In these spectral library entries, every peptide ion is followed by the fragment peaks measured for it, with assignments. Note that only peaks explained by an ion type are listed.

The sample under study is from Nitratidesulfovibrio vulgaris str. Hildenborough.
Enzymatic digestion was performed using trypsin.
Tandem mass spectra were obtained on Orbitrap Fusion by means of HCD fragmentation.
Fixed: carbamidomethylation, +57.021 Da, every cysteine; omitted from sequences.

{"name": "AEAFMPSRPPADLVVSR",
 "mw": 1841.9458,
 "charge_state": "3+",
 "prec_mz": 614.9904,
 "Mz": [120.081, 173.093, 175.120, 201.088, 272.125, 341.196, 573.377, 647.369, 688.402, 712.891, 786.427, 821.944, 953.543],
 "I": [10, 22, 6, 37, 21, 7, 7, 100, 23, 32, 12, 32, 13],
 "annotation": ["immonium F", "a(2)+", "y(1)+", "b(2)+", "b(3)+", "internal-PSR", "y(5)+", "y(12)++", "y(6)+", "y(13)++", "y(14)++", "y(15)++", "y(9)+"]}
ID confidence: 99%

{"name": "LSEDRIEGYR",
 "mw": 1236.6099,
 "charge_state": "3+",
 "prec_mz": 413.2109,
 "Mz": [136.076, 175.120, 395.206, 454.737, 519.259, 562.772],
 "I": [11, 16, 34, 17, 38, 100],
 "annotation": ["immonium Y", "y(1)+", "y(3)+", "y(7)++", "y(8)++", "y(9)++"]}
ID confidence: 99%

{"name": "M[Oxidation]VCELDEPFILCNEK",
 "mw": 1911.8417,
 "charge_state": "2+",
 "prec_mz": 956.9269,
 "Mz": [219.117, 247.112, 390.199, 407.144, 550.231, 663.316, 776.403, 1020.521, 1149.567, 1264.589],
 "I": [59, 16, 15, 24, 66, 60, 19, 100, 20, 54],
 "annotation": ["a(2)+", "b(2)+", "y(3)+", "b(3)+", "y(4)+", "y(5)+", "y(6)+", "y(8)+", "y(9)+", "y(10)+"]}
ID confidence: 99%

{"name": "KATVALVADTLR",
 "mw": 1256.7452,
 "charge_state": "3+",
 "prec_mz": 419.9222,
 "Mz": [143.119, 158.093, 159.077, 171.114, 172.145, 175.120, 187.072, 187.145, 200.141, 215.139, 217.083, 254.151, 270.110, 271.178, 272.161, 288.120, 288.204, 301.189, 343.199, 371.242, 372.225, 372.262, 385.245, 389.252, 400.258, 443.299, 453.284, 471.294, 486.268, 487.254, 504.280, 556.384, 557.308, 558.293, 566.369, 575.317, 584.379, 674.386, 683.450, 787.469],
 "I": [6, 5, 3, 3, 4, 26, 3, 5, 6, 4, 3, 7, 3, 11, 10, 6, 7, 4, 5, 2, 7, 3, 7, 62, 7, 7, 11, 30, 4, 2, 48, 13, 5, 3, 11, 100, 47, 31, 7, 2],
 "annotation": ["internal-VA-CO", "y(1)-NH3+", "internal-AD-CO", "internal-VA", "a(2)+", "y(1)+", "internal-AD", "internal-TL-CO", "b(2)+", "internal-TL", "internal-DT", "internal-ATV-H2O", "internal-ADT-H2O", "y(2)-NH3+", "internal-ATV", "internal-ADT", "y(2)+", "b(3)+", "internal-ATVA", "y(3)-H2O+", "y(3)-NH3+", "a(4)+", "internal-TVAL", "y(3)+", "b(4)+", "a(5)+", "b(5)-H2O+", "b(5)+", "y(4)-H2O+", "y(4)-NH3+", "y(4)+", "a(6)+", "y(5)-H2O+", "y(5)-NH3+", "b(6)-H2O+", "y(5)+", "b(6)+", "y(6)+", "b(7)+", "y(7)+"]}
ID confidence: 99%

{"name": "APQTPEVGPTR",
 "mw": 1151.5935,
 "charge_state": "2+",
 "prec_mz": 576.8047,
 "Mz": [101.072, 141.103, 169.098, 175.119, 198.124, 199.108, 202.119, 212.104, 226.120, 227.103, 230.114, 279.146, 297.158, 309.157, 327.168, 370.210, 373.221, 378.208, 380.194, 398.205, 413.217, 419.725, 430.242, 483.756, 529.312, 532.282, 541.288, 567.803, 658.355, 738.383, 755.408, 838.447, 856.456, 966.504, 967.490, 984.516],
 "I": [12, 11, 9, 3, 3, 2, 2, 2, 17, 3, 3, 4, 5, 2, 12, 4, 2, 8, 3, 11, 2, 5, 12, 5, 12, 8, 19, 4, 5, 2, 100, 2, 42, 4, 8, 21],
 "annotation": ["immonium Q", "a(2)+", "b(2)+", "y(1)+", "internal-PQ-CO", "internal-TP", "internal-QT-CO", "internal-QT-H2O", "internal-PQ", "internal-PE", "internal-QT", "b(3)-H2O+", "b(3)+", "internal-PQT-H2O", "internal-PQT", "a(4)+", "y(3)+", "y(7)++", "b(4)-H2O+", "b(4)+", "y(4)-NH3+", "y(8)-H2O++", "y(4)+", "y(9)-H2O++", "y(5)+", "y(10)-H2O++", "y(10)++", "precursor-H2O++", "y(6)+", "y(7)-NH3+", "y(7)+", "y(8)-H2O+", "y(8)+", "y(9)-H2O+", "y(9)-NH3+", "y(9)+"]}
ID confidence: 99%

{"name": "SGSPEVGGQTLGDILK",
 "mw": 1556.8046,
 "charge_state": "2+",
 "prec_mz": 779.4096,
 "Mz": [147.113, 260.198, 326.172, 458.191, 545.331, 663.869, 698.380, 759.463, 944.544, 1001.567, 1100.631, 1229.681],
 "I": [6, 7, 20, 11, 21, 74, 6, 8, 11, 100, 44, 11],
 "annotation": ["y(1)+", "y(2)+", "internal-PEV", "b(5)+", "y(5)+", "y(13)++", "y(14)-H2O++", "y(7)+", "y(9)+", "y(10)+", "y(11)+", "y(12)+"]}
ID confidence: 99%